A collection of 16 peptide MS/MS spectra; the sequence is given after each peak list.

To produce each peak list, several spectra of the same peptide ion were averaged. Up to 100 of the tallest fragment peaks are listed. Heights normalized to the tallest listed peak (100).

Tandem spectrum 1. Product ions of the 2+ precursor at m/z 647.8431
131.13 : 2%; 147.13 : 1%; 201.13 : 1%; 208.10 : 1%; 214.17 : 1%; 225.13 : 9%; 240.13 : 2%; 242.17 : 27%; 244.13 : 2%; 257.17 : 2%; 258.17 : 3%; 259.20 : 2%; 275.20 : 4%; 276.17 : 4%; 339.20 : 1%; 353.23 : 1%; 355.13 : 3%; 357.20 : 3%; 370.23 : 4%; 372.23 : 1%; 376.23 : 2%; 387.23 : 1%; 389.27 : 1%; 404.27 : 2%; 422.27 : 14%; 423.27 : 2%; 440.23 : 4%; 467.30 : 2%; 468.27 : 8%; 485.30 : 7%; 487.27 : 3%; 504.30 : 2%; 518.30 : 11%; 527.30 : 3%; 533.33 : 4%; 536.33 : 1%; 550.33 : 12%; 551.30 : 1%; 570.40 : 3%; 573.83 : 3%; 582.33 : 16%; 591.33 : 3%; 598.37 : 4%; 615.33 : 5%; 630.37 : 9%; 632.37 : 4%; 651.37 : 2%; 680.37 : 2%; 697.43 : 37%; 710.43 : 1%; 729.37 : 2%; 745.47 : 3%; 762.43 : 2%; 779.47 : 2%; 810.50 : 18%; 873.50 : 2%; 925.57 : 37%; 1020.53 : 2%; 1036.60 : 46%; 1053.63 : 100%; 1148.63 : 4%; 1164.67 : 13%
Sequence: LQQDIFQFQK
Assignment confidence: 0.99
Peaks accounted for: 1053.63 y8, 1036.60 y8-NH3, 697.43 y5, 925.57 y7, 242.17 b2, 810.50 y6, 582.33 y9-H2O(2+), 422.27 y3, 1164.67 y9-NH3, 550.33 y4, 518.30 y8-H2O(2+), 225.13 b2-NH3, 468.27 b4-NH3, 485.30 b4, 598.37 b5, 370.23 b3, 275.20 y2, 1148.63 b9, 533.33 y4-NH3, 527.30 y8(2+), 570.40 a5, 745.47 b6, 258.17 y2-NH3, 591.33 y9(2+), 680.37 y5-NH3, 1020.53 b8, 257.17 y2-H2O, 404.27 y3-H2O, 873.50 b7, 467.30 b4-H2O, 423.27 y3 iso1, 214.17 a2, 551.30 y4 iso1, 353.23 b3-NH3, 147.13 y1

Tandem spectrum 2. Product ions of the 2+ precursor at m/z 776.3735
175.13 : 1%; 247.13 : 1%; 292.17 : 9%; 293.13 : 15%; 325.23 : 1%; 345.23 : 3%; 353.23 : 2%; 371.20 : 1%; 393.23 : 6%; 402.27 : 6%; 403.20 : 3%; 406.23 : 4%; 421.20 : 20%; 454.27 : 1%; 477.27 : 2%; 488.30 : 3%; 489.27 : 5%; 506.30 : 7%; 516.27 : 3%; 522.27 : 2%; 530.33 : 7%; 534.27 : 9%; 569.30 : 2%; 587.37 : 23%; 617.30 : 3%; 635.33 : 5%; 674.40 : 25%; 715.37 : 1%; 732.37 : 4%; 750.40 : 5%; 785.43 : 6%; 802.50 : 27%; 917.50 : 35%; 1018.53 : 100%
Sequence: GAYEITDQSGGAGGLR
Assignment confidence: 0.99
Peaks accounted for: 1018.53 y11, 917.50 y10, 802.50 y9, 674.40 y8, 587.37 y7, 421.20 b4, 292.17 b3, 534.27 b5, 506.30 a5, 530.33 y6, 785.43 y9-NH3, 402.27 y4, 393.23 a4, 635.33 b6, 750.40 b7, 732.37 b7-H2O, 345.23 y3, 617.30 b6-H2O, 516.27 b5-H2O, 569.30 y7-H2O, 175.13 y1

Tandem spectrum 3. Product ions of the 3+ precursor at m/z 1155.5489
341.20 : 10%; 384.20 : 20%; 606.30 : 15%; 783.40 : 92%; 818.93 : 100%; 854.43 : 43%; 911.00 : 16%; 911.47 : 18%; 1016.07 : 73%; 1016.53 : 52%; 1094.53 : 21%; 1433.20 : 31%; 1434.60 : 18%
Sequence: AIQAGC[Carbamidomethyl]SQDDDC[Carbamidomethyl]LPLLAAPASVSGRPGSSFNFR
Assignment confidence: 0.90
Peaks accounted for: 818.93 y16(2+), 783.40 y15(2+), 1016.07 y20(2+), 854.43 y17(2+), 1094.53 y31(3+), 384.20 b4, 1434.60 b13, 911.47 y8, 911.00 y18(2+), 606.30 y11(2+)

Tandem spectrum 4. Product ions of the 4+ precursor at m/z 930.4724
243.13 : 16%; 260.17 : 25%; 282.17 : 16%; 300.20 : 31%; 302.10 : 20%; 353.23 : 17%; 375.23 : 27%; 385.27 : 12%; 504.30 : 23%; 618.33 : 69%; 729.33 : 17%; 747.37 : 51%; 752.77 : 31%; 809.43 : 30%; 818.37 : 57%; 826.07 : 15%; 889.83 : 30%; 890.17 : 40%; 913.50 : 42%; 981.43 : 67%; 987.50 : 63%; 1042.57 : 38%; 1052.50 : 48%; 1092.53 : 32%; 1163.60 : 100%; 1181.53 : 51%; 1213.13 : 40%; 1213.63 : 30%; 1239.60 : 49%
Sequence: ISVIPHDLFYYPHYEVPLAAVLEAYAEGGEDLK
Assignment confidence: 0.90
Peaks accounted for: 1163.60 b20(2+), 618.33 y6, 981.43 y9, 987.50 y19(2+) or b16(2+), 818.37 y8, 1181.53 y11, 747.37 y7, 1052.50 y10, 913.50 b24(3+), 1213.13 b21(2+), 890.17 b23(3+), 1092.53 b18(2+), 300.20 b3, 752.77 b19(3+) or y21-H2O(3+), 809.43 b21(3+), 375.23 y3, 260.17 y2, 504.30 y4, 729.33 y7-H2O, 243.13 y2-NH3, 282.17 b3-H2O, 385.27 a4

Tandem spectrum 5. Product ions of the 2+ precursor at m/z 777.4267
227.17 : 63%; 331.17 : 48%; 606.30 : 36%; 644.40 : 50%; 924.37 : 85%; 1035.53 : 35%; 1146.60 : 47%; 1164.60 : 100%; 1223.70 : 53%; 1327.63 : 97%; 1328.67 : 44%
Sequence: IIYEDYISILSPK
Assignment confidence: 0.90
Peaks accounted for: 1164.60 y10, 1327.63 y11, 227.17 b2, 1223.70 b10, 644.40 y6, 331.17 y3, 1328.67 y11 iso1, 606.30 a5, 1035.53 y9

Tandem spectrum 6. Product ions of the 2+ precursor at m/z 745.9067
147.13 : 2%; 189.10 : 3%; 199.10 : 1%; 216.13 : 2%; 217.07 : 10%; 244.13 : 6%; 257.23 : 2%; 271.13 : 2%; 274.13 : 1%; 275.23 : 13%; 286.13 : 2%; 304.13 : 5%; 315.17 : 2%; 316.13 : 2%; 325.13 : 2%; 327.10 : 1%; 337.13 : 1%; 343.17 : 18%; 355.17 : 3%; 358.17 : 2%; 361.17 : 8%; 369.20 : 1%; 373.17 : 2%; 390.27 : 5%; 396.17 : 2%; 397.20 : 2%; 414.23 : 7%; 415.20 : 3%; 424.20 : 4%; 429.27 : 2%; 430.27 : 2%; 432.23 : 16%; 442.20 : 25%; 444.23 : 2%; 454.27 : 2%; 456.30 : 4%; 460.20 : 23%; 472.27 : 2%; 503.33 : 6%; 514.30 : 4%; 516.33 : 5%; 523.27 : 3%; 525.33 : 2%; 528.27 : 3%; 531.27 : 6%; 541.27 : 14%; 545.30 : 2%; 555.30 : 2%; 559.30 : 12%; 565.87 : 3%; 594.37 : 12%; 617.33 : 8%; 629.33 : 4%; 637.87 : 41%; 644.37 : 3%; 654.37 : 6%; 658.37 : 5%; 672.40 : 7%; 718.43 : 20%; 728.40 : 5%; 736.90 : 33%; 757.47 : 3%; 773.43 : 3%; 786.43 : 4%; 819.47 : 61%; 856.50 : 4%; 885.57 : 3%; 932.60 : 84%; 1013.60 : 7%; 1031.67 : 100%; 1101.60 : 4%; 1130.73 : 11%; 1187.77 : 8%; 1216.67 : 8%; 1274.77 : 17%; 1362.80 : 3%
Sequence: SESGVVLTTNLDKK
Assignment confidence: 0.99
Peaks accounted for: 1031.67 y9, 932.60 y8, 819.47 y7, 637.87 y12(2+), 736.90 precursor-H2O(2+), 442.20 b5-H2O, 460.20 b5, 718.43 y6, 343.17 b4-H2O, 1274.77 y12, 432.23 a5, 541.27 b6-H2O, 275.23 y2, 559.30 b6, 594.37 y11(2+), 1130.73 y10, 217.07 b2, 1216.67 b12, 361.17 b4, 1187.77 y11, 617.33 y5, 1013.60 y9-H2O, 672.40 b7, 531.27 a6, 654.37 b7-H2O, 503.33 y4, 390.27 y3, 304.13 b3, 516.33 y9(2+), 1101.60 b11, 856.50 b9-H2O, 189.10 a2, 773.43 b8, 565.87 y10(2+), 644.37 a7, 257.23 y2-H2O, 286.13 b3-H2O, 147.13 y1, 199.10 b2-H2O

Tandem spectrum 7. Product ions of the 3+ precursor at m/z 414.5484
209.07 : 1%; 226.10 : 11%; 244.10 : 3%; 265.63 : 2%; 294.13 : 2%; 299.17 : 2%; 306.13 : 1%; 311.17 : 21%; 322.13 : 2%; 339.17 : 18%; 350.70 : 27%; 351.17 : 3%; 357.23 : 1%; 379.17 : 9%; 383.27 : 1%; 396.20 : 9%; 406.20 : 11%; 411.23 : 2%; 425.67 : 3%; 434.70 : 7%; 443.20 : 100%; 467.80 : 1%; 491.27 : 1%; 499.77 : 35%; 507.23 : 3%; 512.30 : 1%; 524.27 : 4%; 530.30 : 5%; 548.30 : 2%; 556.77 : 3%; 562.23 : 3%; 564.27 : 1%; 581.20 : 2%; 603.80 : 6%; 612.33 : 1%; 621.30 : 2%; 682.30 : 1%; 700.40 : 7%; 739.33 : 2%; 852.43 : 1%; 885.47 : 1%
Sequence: ENLGQGIM[Oxidation]VHK
Assignment confidence: 0.99
Peaks accounted for: 443.20 y8(2+), 499.77 y9(2+), 350.70 y6(2+), 339.17 b3-H2O, 406.20 y7-NH3(2+) or y7-H2O(2+), 226.10 b2-H2O, 396.20 b4-H2O, 700.40 y6, 530.30 y4, 524.27 b5-H2O, 244.10 b2, 556.77 y10(2+), 265.63 y4(2+), 322.13 y5(2+)

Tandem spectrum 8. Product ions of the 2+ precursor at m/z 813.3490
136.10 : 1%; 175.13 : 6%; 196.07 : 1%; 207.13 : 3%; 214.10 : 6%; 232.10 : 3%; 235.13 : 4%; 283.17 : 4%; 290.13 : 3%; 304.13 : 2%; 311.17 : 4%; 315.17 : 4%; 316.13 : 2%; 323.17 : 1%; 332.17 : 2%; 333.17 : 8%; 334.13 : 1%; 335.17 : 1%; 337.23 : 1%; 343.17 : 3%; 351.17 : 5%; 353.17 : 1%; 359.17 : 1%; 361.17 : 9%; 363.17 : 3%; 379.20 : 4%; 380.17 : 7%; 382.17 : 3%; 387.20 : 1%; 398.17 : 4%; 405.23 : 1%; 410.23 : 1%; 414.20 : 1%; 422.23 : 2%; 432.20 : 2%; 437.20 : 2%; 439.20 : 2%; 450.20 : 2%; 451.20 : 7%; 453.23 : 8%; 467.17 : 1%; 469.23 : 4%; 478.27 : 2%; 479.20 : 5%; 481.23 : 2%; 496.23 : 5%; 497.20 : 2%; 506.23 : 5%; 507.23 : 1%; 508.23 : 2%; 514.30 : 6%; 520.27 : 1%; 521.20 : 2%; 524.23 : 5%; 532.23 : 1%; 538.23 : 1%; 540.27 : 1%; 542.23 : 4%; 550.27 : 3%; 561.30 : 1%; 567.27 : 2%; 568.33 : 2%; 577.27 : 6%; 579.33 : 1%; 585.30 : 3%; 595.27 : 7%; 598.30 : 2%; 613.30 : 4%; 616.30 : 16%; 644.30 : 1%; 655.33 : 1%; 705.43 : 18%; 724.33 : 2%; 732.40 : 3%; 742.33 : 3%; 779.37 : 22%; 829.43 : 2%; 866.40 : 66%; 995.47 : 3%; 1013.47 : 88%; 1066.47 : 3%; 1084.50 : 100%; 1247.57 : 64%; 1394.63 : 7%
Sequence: GSSFYAFSYYYDR
Assignment confidence: 0.99
Peaks accounted for: 1084.50 y8, 1013.47 y7, 866.40 y6, 1247.57 y9, 779.37 y5, 616.30 y4, 361.17 b4-H2O, 453.23 y3, 595.27 b6-H2O, 1394.63 y10, 214.10 b3-H2O, 514.30 a5, 175.13 y1, 351.17 a4, 524.23 b5-H2O, 379.20 b4, 542.23 b5, 613.30 b6, 995.47 y7-H2O, 290.13 y2, 585.30 a6, 742.33 b7-H2O, 232.10 b3, 1066.47 y8-H2O, 598.30 y4-H2O, 136.10 imm(Y)

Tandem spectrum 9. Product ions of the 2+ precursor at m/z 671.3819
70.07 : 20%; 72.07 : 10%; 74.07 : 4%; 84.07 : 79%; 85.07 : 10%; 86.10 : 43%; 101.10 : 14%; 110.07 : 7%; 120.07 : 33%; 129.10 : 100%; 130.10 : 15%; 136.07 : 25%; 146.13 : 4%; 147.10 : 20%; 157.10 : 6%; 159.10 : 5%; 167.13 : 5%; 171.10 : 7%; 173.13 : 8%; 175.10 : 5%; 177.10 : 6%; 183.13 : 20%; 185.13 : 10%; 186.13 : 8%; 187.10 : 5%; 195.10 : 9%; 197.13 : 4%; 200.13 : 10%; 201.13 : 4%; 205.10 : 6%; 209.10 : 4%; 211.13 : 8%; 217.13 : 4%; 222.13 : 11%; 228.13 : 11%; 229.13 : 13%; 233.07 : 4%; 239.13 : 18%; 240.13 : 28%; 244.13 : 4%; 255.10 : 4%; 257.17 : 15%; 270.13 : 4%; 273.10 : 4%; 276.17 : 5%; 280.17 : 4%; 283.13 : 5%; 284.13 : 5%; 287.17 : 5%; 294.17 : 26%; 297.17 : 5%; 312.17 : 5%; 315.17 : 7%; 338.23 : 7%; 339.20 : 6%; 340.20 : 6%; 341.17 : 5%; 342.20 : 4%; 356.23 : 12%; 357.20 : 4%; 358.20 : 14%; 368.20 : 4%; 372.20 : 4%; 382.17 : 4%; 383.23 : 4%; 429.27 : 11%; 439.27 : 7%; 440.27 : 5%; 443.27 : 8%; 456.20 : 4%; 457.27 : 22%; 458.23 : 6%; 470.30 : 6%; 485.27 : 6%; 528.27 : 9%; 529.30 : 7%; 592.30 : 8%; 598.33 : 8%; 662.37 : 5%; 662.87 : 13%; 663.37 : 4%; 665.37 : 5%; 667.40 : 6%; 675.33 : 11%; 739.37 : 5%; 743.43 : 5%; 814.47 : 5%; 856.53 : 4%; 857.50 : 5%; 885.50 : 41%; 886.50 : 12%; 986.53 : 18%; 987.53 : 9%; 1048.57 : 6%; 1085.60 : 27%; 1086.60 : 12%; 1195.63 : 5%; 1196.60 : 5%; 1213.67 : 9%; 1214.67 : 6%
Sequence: KQVTPLFAYFK
Assignment confidence: 0.99
Peaks accounted for: 129.10 y1-H2O, 86.10 imm(L/I), 885.50 y7, 120.07 imm(F), 240.13 b2-NH3, 1085.60 y9, 294.17 y2, 136.07 imm(Y), 457.27 y3 or b4, 147.10 y1, 70.07 imm(P), 239.13 b2-H2O, 986.53 y8, 257.17 b2, 101.10 a1, 229.13 a2, 1086.60 y9 iso1, 356.23 b3, 886.50 y7 iso1, 429.27 a4, 675.33 y5, 72.07 imm(V), 1213.67 y10, 528.27 y4, 987.53 y8 iso1, 443.27 y7(2+) or b8(2+), 338.23 b3-H2O, 1048.57 b9, 1214.67 y10 iso1, 667.40 b6, 662.37 precursor-H2O(2+), 857.50 a8, 276.17 y2-H2O, 814.47 b7, 357.20 b3 iso1

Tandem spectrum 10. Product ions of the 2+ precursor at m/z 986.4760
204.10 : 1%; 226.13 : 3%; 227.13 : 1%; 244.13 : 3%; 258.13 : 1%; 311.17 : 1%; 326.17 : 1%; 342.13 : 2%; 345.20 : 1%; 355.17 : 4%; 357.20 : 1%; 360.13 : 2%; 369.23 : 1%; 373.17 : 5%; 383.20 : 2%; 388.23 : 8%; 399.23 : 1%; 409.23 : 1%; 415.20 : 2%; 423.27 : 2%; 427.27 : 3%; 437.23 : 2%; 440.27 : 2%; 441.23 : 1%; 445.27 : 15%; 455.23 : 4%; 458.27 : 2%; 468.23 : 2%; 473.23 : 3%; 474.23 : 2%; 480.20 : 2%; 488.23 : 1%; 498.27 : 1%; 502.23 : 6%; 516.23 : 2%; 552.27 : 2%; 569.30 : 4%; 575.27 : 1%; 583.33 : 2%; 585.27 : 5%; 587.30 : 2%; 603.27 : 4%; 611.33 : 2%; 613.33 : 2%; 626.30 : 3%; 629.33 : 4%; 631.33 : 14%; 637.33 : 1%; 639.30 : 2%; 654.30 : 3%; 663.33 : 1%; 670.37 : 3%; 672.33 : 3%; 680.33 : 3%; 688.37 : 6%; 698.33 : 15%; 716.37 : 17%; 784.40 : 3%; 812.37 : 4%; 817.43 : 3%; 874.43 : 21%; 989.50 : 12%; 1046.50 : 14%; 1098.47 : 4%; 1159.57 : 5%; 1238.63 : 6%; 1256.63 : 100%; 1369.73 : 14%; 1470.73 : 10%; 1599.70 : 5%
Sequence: DKEETLPLGDGWWGPGSK
Assignment confidence: 0.99
Peaks accounted for: 1256.63 y12, 874.43 y8, 716.37 b6, 445.27 y5, 698.33 b6-H2O, 1046.50 y10, 1369.73 y13, 631.33 y6, 989.50 y9, 1470.73 y14, 388.23 y4, 688.37 a6, 1238.63 y12-H2O, 502.23 b4, 1599.70 y15, 585.27 b5-H2O, 1159.57 y11, 373.17 b3, 603.27 b5, 355.17 b3-H2O, 1098.47 b10, 226.13 b2-H2O, 427.27 y5-H2O, 244.13 b2, 817.43 y7, 613.33 y6-H2O, 345.20 a3

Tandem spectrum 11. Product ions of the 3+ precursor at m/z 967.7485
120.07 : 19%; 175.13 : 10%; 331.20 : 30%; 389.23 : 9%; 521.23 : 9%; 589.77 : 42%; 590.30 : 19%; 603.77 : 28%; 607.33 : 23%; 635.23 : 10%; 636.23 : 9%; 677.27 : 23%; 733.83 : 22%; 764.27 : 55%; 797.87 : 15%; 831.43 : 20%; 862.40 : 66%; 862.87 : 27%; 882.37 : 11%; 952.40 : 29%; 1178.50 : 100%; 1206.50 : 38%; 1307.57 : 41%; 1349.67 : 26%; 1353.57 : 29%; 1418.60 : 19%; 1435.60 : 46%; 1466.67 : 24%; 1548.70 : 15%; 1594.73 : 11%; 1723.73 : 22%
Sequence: SC[Carbamidomethyl]SHYEPPTFFLQEPEDDDFEGVR
Assignment confidence: 0.90
Peaks accounted for: 1178.50 y10, 862.40 b14(2+), 764.27 b6, 1435.60 y12, 589.77 y10(2+), 1307.57 y11, 1206.50 b10, 331.20 y3, 952.40 y8, 1353.57 b11, 603.77 b10(2+), 1466.67 b12, 677.27 b11(2+), 607.33 y5, 733.83 b12(2+), 1723.73 b14, 120.07 imm(F), 1418.60 y12-NH3, 590.30 y5-NH3, 1548.70 y13, 797.87 b13(2+), 1594.73 b13, 175.13 y1, 635.23 b5, 521.23 b9-H2O(2+)

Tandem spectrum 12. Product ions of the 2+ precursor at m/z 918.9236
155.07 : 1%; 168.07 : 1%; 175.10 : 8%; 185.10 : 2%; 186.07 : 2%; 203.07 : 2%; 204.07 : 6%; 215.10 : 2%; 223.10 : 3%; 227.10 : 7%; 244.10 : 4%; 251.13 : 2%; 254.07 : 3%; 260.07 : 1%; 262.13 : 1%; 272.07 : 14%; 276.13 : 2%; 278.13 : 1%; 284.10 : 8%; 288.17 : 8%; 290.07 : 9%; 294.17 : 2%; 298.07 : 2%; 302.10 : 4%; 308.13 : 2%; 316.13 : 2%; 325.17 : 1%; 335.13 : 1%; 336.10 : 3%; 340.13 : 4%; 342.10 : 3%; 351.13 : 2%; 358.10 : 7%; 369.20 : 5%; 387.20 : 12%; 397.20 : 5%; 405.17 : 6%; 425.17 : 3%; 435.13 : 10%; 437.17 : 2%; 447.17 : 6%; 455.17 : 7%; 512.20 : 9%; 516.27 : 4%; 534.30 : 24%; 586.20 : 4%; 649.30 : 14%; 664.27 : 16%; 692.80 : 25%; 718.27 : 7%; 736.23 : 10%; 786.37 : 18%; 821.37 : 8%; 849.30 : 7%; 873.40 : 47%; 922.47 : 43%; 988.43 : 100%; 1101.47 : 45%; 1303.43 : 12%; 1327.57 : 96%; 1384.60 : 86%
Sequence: DSSYGPEIDSHDFVLR
Assignment confidence: 0.99
Peaks accounted for: 988.43 y8, 1327.57 y11, 1384.60 y12, 873.40 y7, 1101.47 y9, 692.80 y12(2+), 534.30 y4, 786.37 y6, 664.27 y11(2+), 272.07 b3-H2O, 649.30 y5, 387.20 y3, 1303.43 b12, 435.13 b4-H2O, 736.23 b7, 290.07 b3, 821.37 a8, 288.17 y2, 849.30 b8, 718.27 b7-H2O, 369.20 y3-H2O, 516.27 y4-H2O, 425.17 a4

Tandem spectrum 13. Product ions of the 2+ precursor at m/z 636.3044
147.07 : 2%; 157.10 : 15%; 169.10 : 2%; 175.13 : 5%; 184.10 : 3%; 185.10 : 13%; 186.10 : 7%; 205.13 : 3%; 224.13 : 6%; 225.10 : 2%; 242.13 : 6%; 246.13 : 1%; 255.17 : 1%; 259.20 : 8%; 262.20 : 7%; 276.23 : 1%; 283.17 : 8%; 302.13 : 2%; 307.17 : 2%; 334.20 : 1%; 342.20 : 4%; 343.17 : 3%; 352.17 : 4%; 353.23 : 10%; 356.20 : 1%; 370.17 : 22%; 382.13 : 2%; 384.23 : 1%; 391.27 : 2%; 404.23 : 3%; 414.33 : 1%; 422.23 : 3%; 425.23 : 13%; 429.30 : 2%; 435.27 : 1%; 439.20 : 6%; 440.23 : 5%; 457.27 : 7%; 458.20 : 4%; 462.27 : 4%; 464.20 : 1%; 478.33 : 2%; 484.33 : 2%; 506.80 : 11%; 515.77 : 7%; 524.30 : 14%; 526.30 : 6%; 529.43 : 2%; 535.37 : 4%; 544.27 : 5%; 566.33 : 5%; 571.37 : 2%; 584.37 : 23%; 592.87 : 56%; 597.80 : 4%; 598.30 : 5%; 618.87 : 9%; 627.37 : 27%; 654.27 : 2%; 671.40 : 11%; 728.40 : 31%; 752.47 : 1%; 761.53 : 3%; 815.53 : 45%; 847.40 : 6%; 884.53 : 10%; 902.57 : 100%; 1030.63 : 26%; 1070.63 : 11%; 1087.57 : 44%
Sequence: SPGQSSGFVYSR
Assignment confidence: 0.99
Peaks accounted for: 902.57 y8, 592.87 y11(2+), 815.53 y7, 1087.57 y10, 728.40 y6, 627.37 precursor-H2O(2+), 1030.63 y9, 370.17 b4, 157.10 a2, 524.30 y4, 185.10 b2, 425.23 y3, 1070.63 y10-NH3, 671.40 y5, 506.80 y9-H2O(2+), 353.23 b4-NH3, 884.53 y8-H2O, 457.27 b5, 515.77 y9(2+), 262.20 y2, 242.13 b3, 224.13 b3-H2O, 847.40 b9, 526.30 b6-H2O, 439.20 b5-H2O, 544.27 b6, 175.13 y1, 352.17 b4-H2O, 342.20 a4, 429.30 a5

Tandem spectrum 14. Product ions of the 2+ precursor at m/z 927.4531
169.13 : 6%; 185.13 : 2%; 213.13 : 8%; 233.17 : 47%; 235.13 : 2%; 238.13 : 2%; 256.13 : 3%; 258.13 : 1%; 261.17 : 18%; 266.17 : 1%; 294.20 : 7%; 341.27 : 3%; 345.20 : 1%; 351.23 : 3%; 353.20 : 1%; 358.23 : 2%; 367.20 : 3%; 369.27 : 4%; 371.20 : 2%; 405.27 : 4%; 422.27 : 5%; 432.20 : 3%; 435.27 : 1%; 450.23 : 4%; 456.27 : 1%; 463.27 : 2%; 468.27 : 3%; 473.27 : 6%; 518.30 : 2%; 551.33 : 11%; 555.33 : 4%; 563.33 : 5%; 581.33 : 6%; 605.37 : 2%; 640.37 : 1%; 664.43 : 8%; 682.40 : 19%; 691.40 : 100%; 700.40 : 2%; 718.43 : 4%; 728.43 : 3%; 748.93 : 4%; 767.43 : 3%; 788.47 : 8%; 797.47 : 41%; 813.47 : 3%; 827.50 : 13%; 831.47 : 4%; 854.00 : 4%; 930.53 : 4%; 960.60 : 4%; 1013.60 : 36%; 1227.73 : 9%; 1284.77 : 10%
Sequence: M[Oxidation]LPDPGTLGEYIEQFK
Assignment confidence: 0.99
Peaks accounted for: 691.40 y12(2+), 233.17 a2, 797.47 y14(2+), 1013.60 y8, 682.40 y12-H2O(2+), 261.17 b2, 827.50 y6, 551.33 y4, 1284.77 y11, 1227.73 y10, 664.43 y5, 788.47 y14-H2O(2+), 294.20 y2, 473.27 b4, 422.27 y3, 405.27 y3-NH3, 854.00 y15(2+), 748.93 y13(2+), 813.47 a8, 728.43 b7, 358.23 b3, 605.37 y10-H2O(2+), 700.40 a7

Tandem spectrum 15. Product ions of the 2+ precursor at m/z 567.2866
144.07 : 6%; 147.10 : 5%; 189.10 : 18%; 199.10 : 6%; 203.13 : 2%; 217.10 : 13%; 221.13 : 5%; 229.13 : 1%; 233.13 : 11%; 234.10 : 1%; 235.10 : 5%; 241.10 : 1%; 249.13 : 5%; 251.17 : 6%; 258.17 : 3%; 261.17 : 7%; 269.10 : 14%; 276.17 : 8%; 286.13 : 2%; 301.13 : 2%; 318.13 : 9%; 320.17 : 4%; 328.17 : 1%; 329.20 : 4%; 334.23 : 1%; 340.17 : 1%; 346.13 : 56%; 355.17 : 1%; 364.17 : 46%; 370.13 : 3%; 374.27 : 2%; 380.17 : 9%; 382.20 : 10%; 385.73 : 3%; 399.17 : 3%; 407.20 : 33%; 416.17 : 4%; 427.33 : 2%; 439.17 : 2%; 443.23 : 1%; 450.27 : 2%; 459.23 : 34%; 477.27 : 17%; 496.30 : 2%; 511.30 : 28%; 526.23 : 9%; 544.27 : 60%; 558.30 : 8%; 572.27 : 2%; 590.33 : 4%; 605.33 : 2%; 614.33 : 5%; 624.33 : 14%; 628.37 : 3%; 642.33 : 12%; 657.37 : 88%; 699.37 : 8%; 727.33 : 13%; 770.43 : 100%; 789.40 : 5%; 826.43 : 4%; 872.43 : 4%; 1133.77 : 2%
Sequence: DTFLLHMEK
Assignment confidence: 0.99
Peaks accounted for: 770.43 y6, 657.37 y5, 544.27 y4, 346.13 b3-H2O, 364.17 b3, 459.23 y7(2+) or b4-H2O, 407.20 y3, 189.10 a2, 477.27 b4, 727.33 b6, 217.10 b2, 526.23 y4-H2O, 558.30 precursor-H2O(2+), 699.37 a6, 276.17 y2, 199.10 b2-H2O, 147.10 y1, 329.20 y5(2+), 590.33 b5, 320.17 y5-H2O(2+), 385.73 y6(2+), 258.17 y2-H2O, 572.27 b5-H2O

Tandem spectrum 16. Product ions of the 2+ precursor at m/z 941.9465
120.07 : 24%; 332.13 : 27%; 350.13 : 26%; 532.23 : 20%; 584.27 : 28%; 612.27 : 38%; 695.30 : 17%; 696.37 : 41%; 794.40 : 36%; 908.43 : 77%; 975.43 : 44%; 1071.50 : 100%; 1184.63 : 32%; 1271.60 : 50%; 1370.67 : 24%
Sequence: DSFYVSLYPDFSSLSR
Assignment confidence: 0.90
Peaks accounted for: 1071.50 y9, 908.43 y8, 1271.60 y11, 975.43 b8, 696.37 y6, 612.27 b5, 794.40 b7-H2O, 1184.63 y10, 584.27 a5, 332.13 b3-H2O, 350.13 b3, 120.07 imm(F), 1370.67 y12, 532.23 y5-NH3

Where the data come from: Sample from Rattus norvegicus. The method of fragmentation was CID. The fragment scans are low resolution (about ±0.5 m/z).